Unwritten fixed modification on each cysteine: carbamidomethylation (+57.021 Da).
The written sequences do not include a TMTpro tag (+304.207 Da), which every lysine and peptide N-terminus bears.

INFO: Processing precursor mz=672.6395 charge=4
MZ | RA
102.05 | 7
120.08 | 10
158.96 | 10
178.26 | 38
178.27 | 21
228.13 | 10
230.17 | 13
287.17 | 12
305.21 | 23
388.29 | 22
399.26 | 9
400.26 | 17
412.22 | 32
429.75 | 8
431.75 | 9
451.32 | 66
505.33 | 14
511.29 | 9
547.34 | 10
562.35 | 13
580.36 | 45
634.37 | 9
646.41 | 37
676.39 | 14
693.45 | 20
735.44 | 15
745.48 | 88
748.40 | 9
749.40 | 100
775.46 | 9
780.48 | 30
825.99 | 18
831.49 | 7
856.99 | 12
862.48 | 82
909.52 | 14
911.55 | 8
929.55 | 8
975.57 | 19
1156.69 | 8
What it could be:
1) SLEDLLNEKQESLEK - almost certain
PTMs: only the fixed ones | Molecular formula: C99[13C]21H202N22[15N]6O39 | Calculated monoisotopic mass: 2686.5211 Da | Precursor error: +2.9 ppm | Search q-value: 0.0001 | Organism: Mus musculus | Precursor neutral mass: 2686.529 Da | Residues the ladder does not order: S1-L2, N7-E8
Fragment matches:
* 102.05 = Imm-E
* 228.13 = internal LN
* 305.21 = cleaved tag
* 451.32 = y1
* 505.33 = b2
* 562.35 = y2-H2O
* 580.36 = y2
* 634.37 = b3
* 676.39 = internal NEK
* 693.45 = y3
* 735.44 = y7 2+
* 749.40 = b4
* 780.48 = y4
* 825.99 = b9 2+
* 856.99 = y9 2+
* 862.48 = b5
* 909.52 = y5
* 975.57 = b6

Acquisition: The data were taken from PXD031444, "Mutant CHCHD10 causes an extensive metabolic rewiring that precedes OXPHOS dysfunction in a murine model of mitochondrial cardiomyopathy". The biological material was derived from Mus musculus. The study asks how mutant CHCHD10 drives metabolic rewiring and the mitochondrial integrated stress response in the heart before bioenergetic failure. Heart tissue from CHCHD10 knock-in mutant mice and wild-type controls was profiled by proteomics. Sample details: material: heart. Protease for the digest: trypsin. Peptides were fragmented with HCD and the spectra were recorded on Orbitrap Fusion Lumos.